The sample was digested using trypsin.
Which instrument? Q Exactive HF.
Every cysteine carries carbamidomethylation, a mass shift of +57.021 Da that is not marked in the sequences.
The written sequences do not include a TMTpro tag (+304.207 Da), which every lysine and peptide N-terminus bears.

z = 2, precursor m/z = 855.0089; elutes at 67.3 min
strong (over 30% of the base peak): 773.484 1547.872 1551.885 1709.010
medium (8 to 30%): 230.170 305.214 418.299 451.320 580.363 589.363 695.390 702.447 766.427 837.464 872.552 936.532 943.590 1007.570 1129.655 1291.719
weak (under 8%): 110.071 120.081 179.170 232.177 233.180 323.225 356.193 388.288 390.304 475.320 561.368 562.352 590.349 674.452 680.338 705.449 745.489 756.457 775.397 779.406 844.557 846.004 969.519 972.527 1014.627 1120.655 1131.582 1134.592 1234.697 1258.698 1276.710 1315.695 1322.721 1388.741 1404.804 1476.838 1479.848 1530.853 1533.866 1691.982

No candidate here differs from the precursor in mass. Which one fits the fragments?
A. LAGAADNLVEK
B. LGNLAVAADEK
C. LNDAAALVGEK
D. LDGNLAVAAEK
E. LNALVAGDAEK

Choose B, LGNLAVAADEK. Matched b and y ions per candidate: 6 for A, 20 for B, 6 for C, 7 for D and 8 for E.

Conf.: near certain, 99%
Marked peaks:
mz,ion
305.214,whole tag
356.193,GNLA internal
390.304,a1
418.299,b1
451.320,y1
475.320,b2
561.368,a3
562.352,y2-H2O
580.363,y2
589.363,b3
674.452,a4
695.390,y3
702.447,b4
745.489,a5
756.457,b5-NH3
766.427,y4
773.484,b5
837.464,y5
844.557,a6
846.004,precursor-H2O++
872.552,b6
936.532,y6
943.590,b7
1007.570,y7
1014.627,b8
1120.655,y8
1129.655,b9
1234.697,y9
1258.698,b10
1291.719,y10
1709.010,precursor